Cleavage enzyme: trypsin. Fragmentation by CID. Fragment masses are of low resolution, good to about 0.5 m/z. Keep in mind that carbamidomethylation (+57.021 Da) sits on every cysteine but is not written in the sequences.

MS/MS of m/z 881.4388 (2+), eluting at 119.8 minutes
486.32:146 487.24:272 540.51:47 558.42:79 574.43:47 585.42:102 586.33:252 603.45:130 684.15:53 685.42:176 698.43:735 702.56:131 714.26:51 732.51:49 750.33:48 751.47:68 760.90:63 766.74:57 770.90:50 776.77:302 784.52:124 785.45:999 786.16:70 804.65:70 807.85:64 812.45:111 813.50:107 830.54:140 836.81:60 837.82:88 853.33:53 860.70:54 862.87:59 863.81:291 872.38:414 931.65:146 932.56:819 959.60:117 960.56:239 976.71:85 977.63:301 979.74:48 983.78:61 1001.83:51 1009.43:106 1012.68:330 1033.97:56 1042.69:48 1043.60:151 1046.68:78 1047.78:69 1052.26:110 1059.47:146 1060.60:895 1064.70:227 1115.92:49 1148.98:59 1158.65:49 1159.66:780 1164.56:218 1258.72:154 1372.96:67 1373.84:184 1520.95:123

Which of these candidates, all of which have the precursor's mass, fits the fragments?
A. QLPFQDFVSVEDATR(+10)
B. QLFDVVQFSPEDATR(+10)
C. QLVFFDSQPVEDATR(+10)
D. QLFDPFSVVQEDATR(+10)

QLFDVVQFSPEDATR(+10), labeled B.

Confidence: 99%
Fragment matches: 698.43 y6 | 785.45 y7 +S | 932.56 y8 +F | 1060.60 y9 +Q | 1159.66 y10 +V | 1258.72 y11 +V | 1373.84 y12 +D | 1520.95 y13 +F | 760.90 y13^2+ | 603.45 b5 | 702.56 b6 +V | 830.54 b7 +Q | 977.63 b8 +F | 1064.70 b9 +S | 1042.69 y9-18 | 1043.60 y9-17 | 486.32 b4-18 | 487.24 b4-17 | 585.42 b5-18 | 586.33 b5-17 | 685.42 b6-17 | 812.45 b7-18 | 959.60 b8-18 | 960.56 b8-17 | 1046.68 b9-18 | 872.38 parent-18^2+